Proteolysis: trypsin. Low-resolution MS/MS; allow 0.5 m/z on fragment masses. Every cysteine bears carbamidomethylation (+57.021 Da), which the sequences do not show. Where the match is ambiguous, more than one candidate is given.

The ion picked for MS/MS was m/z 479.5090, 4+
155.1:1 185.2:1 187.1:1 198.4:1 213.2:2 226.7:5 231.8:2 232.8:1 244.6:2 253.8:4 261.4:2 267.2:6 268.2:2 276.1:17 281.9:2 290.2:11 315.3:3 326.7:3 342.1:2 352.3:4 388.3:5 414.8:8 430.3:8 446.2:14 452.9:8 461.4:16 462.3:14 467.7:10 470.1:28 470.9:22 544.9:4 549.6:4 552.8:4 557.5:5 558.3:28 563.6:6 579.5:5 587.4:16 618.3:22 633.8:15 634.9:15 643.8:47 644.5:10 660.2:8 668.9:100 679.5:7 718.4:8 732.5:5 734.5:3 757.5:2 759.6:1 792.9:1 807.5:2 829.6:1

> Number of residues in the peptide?
The peptide has 17 residues.

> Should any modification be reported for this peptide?
Yes, the peptide bears a heavy SILAC label on R9 and a heavy SILAC label on K17.

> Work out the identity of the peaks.
430.3 y(3), 558.3 y(4), 618.3 y(10) 2+, 668.9 y(11) 2+, 718.4 y(12) 2+, 579.5 b(6), 290.2 b(6) 2+, 587.4 b(11) 2+, 643.8 b(12) 2+, 679.5 b(13) 2+, 807.5 b(15) 2+, 634.9 b(12)-H2O 2+

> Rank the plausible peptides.
GAHTIVTDR(+10.01)PDLAQQFK(+8.01) - firm

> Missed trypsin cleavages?
The peptide contains none.

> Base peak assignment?
For m/z 668.9, the assignment is y(11) 2+: the last 11 residues (TDRPDLAQQFK), charge 2+.

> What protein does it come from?
Uncharacterized protein (NWMN_0984, A0A0H3KFR4), residues 286 to 302.

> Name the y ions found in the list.
y3, y4, y10, y11 and y12.